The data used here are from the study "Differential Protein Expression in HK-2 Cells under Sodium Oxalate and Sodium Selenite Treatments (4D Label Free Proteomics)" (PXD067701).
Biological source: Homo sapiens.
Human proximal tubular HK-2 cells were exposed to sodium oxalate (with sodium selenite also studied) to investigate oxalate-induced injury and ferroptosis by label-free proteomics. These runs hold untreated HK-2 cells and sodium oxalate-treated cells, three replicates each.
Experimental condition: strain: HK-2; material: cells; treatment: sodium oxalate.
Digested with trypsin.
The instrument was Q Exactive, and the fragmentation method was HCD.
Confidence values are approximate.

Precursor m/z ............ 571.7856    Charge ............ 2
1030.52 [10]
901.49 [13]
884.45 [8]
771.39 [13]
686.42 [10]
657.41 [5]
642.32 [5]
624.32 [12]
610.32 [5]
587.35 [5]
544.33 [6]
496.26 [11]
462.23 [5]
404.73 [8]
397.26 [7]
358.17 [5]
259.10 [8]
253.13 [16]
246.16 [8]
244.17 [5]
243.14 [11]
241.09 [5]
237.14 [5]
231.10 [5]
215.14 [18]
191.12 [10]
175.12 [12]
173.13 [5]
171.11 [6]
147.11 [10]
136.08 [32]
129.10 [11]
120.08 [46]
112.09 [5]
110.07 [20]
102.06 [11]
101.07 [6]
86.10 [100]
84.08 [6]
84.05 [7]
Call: EELFQSSFR - 99%
PTMs: none | Molecular formula: C51H75N13O17 | Monoisotopic mass: 1141.5404 Da | Bonds covered: 5 of 8 | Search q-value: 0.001 | Protein: DNA-dependent protein kinase catalytic subunit (PRKDC, P78527)
Peaks accounted for: 175.12 is y1 +R, 496.26 is y4 +SSF, 624.32 is y5 +Q, 771.39 is y6 +F, 259.10 is b2 +EE, 241.09 is b2-H2O, 102.06 is a1, 231.10 is a2, 215.14 is internal EL-CO, 243.14 is internal EL, 84.05 is immonium E-H2O, 86.10 is immonium L/I, 101.07 is immonium Q, 112.09 is immonium R-NH3, 120.08 is immonium F